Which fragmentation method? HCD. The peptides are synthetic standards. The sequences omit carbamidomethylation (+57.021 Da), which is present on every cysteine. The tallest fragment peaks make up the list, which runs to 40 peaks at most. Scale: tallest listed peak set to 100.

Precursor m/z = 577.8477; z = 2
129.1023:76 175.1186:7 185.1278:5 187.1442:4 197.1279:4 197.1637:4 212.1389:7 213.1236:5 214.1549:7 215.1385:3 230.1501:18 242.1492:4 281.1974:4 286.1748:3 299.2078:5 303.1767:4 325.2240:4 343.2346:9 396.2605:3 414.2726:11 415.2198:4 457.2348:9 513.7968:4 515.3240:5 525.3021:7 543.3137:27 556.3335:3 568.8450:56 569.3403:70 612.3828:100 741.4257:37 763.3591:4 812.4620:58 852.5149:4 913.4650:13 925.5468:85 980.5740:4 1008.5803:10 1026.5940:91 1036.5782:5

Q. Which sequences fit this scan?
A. KTLAEPLVQR - secure

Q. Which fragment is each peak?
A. 175.1186: y1; 185.1278: int LA; 187.1442: int TL-CO; 197.1279: int TL-H2O; 212.1389: b2-H2O; 213.1236: b2-NH3; 215.1385: int TL; 230.1501: b2; 286.1748: int TLA; 303.1767: y2; 325.2240: b3-H2O; 343.2346: b3; 396.2605: b4-H2O; 414.2726: b4; 415.2198: int TLAE; 513.7968: y9(2+); 515.3240: y4; 525.3021: b5-H2O; 543.3137: b5; 568.8450: p-H2O(2+); 569.3403: p-NH3(2+); 612.3828: y5; 741.4257: y6; 812.4620: y7; 852.5149: b8; 925.5468: y8; 980.5740: b9; 1008.5803: y9-H2O; 1026.5940: y9

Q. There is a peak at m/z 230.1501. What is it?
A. The ion b2 accounts for m/z 230.1501: the first 2 residues (KT), charge 1+.